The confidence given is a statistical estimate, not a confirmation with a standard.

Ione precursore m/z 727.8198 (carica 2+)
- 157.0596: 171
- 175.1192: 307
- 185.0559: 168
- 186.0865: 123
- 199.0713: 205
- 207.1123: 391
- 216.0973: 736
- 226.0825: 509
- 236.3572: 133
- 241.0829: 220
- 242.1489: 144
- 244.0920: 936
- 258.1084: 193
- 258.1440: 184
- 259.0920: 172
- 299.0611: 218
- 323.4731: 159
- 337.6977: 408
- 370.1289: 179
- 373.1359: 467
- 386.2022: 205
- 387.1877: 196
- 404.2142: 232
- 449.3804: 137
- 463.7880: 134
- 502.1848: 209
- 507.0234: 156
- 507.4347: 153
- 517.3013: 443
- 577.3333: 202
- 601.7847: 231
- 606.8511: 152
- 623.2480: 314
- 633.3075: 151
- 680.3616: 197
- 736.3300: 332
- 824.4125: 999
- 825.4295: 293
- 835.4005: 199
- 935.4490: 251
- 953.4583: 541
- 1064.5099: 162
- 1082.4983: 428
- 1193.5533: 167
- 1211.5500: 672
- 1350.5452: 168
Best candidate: NEEEEGSYLQEK
Reliability: secure
PTMs: none
Formula: C60H91N15O27
Mass error: +2.9 ppm
Matched intensity: 62%
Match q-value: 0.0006
Measured neutral mass: 1453.625 Da
Fragment assignments: 216.0973 a2; 226.0825 b2-H2O; 241.0829 int(EE-H2O); 242.1489 int(LQ); 244.0920 b2; 258.1084 int(QE); 258.1440 y2-H2O; 259.0920 int(EE); 373.1359 b3; 386.2022 y3-H2O; 387.1877 y3-NH3; 404.2142 y3; 502.1848 b4; 517.3013 y4; 680.3616 y5; 824.4125 y7; 935.4490 y8-H2O; 953.4583 y8; 1064.5099 y9-H2O; 1082.4983 y9; 1193.5533 y10-H2O; 1211.5500 y10

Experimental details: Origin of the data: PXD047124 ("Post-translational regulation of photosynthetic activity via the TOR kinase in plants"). The sample originates from Nicotiana benthamiana. Agroinfiltrated leaves; biotin-labelled proteins enriched on streptavidin beads, or GFP-fusions immunoprecipitated with anti-GFP nanobody beads; on-bead or S-trap trypsin digestion; C18 nanoLC, Q Exactive Plus positive mode, top-10 DDA. Proteins were proteolysed with trypsin. Fragmentation | HCD.